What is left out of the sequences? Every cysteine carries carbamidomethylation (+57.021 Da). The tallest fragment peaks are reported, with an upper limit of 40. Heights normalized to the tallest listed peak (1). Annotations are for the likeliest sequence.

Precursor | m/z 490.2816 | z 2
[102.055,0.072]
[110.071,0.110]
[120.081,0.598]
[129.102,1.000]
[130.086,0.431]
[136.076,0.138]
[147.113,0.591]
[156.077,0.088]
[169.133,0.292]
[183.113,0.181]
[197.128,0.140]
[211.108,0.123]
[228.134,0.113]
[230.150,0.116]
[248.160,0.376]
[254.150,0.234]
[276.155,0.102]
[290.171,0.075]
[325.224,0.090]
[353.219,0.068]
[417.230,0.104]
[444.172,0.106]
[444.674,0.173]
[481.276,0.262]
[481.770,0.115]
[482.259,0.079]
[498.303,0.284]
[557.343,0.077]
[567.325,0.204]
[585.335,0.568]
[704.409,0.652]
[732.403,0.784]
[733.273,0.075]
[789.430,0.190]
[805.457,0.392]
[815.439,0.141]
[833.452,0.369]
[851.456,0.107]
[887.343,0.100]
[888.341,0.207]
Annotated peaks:
  102.055 Imm-E
  120.081 Imm-F
  129.102 y(1)-18
  130.086 y(1)-17
  147.113 y(1)
  230.150 y(2)-18
  248.160 y(2)
  417.230 b(7)(2+)
  481.276 prec-18(2+)
  481.770 prec-17(2+)
  482.259 y(4)
  498.303 b(4)
  557.343 a(5)
  567.325 b(5)-18
  585.335 b(5)
  704.409 a(6)
  732.403 b(6)
  805.457 a(7)
  815.439 b(7)-18
  833.452 b(7)
Top candidate: RVLESFTK 99%
Formula: C44H74N12O13
Calculated monoisotopic mass: 978.5498 Da
Precursor error: -1.2 ppm
Bonds covered: 4 of 7
Protein match: MIOREX complex component 9 (MRX9, Q07349)
Location: 250-257
Species: Saccharomyces cerevisiae
Precursor neutral mass: 978.549 Da
Order not fixed by the main ion series: R1-E4

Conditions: Source species: Saccharomyces cerevisiae. Experimental condition: material: mitochondria. Cleaved with trypsin. Instrument used: Orbitrap Exploris 480.